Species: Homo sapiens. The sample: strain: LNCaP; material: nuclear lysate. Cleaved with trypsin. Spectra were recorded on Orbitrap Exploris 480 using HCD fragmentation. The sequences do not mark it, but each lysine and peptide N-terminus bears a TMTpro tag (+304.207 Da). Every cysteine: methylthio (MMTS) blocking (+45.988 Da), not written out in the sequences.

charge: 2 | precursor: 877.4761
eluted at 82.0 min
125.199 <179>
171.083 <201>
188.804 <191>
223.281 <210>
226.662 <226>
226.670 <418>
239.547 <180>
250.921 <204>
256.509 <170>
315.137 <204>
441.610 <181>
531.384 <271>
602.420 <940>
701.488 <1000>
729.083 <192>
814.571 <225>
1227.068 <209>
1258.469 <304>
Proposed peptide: LIAVIGDEDTVTGF [good]
Calculated monoisotopic mass: 1752.9470 Da; Error: -5.3 ppm; Matched intensity: 44%; Cleavages seen: 4 of 13; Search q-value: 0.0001; Source protein: V-type proton ATPase subunit F (ATP6V1F, Q16864); Taxon: Homo sapiens; Cleavage: one end was not made by the enzyme; Residues the ladder does not order: L1-I2, G6-F14
Peak labels:
531.384: b2 +LI
602.420: b3 +A
701.488: b4 +V
814.571: b5 +I